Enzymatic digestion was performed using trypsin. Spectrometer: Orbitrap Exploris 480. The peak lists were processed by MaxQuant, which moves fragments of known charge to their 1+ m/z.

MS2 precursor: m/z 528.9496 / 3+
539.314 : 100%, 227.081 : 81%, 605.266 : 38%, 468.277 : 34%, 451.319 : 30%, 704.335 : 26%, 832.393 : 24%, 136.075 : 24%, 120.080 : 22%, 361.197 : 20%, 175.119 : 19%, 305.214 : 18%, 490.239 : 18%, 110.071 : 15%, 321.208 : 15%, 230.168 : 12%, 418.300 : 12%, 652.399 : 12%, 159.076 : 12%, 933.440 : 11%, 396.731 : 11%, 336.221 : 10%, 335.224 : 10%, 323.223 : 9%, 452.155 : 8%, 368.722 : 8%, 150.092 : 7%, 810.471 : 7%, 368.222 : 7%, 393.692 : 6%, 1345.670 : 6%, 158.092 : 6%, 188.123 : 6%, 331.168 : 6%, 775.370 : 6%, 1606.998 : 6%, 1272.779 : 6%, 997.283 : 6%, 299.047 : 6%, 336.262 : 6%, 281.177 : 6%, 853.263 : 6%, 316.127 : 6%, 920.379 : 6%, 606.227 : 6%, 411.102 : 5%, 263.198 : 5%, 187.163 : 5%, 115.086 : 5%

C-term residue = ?
That is arginine (R).

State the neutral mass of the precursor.
With 1.00728 as the proton mass, (m/z − 1.00728) × 3 = 1583.827 Da.

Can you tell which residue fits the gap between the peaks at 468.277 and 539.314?
Observed difference: 71.037. Matching residue: alanine (A). Residue mass: 71.037.

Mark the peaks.
y1+: 175.119
y2+: 361.197
y3+: 490.239
y4+: 605.266
y5+: 704.335
y6+: 775.370
y7+: 832.393
y8+: 933.440
b1+: 468.277
b2+: 539.314
b3+: 652.399
b5+: 810.471
y1-NH3+: 158.092
int. TG: 159.076
int. EW: 316.127
imm Y: 136.075
tag ion: 305.214

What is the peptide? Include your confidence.
[TMTpro]-YALTGAVDEWR (0.99)

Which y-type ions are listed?
y1, y2, y3, y4, y5, y6, y7 and y8.